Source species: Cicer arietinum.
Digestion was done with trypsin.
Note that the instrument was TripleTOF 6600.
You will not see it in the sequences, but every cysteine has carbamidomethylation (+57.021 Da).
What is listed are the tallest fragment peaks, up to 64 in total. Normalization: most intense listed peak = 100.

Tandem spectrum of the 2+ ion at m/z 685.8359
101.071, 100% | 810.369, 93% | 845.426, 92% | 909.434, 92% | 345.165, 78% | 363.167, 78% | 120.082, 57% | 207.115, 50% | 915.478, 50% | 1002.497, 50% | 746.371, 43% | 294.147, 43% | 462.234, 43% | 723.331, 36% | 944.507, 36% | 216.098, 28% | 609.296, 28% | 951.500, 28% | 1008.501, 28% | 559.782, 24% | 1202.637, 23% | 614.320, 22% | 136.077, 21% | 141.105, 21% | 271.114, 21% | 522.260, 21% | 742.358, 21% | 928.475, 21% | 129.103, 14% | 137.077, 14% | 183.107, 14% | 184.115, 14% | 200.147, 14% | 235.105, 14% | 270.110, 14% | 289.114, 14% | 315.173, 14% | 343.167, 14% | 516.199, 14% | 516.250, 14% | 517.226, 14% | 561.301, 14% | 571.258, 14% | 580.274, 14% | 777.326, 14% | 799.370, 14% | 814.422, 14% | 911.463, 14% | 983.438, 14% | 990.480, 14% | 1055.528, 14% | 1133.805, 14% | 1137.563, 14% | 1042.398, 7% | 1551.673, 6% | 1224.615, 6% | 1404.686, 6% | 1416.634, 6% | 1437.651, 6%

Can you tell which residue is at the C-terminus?
K, lysine.

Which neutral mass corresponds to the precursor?
(m/z − 1.00728) × 2 = 1369.657 Da.

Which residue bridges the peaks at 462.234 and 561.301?
Measured gap 99.067 versus residue mass 99.068: a match to valine (V).

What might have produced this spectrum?
FSQVVSNSLDM[Oxidation]K (secure)

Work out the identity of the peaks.
101.071 imm Q | 810.369 y7 | 909.434 y8 | 363.167 b3 | 120.082 imm F | 207.115 a2 | 746.371 y7-CH4SO | 294.147 y2 | 462.234 b4 | 723.331 y6 | 944.507 y9-CH4SO | 609.296 y5 | 1008.501 y9 | 559.782 y10-H2O++ | 522.260 y4 | 129.103 y1-H2O | 235.105 b2 | 289.114 int(SNS) | 561.301 b5 | 990.480 y9-H2O

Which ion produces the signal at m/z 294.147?
m/z 294.147 corresponds to y2, i.e. the last 2 residues (MK), charge 1+.

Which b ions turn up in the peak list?
b2, b3, b4 and b5.

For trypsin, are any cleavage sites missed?
None were missed.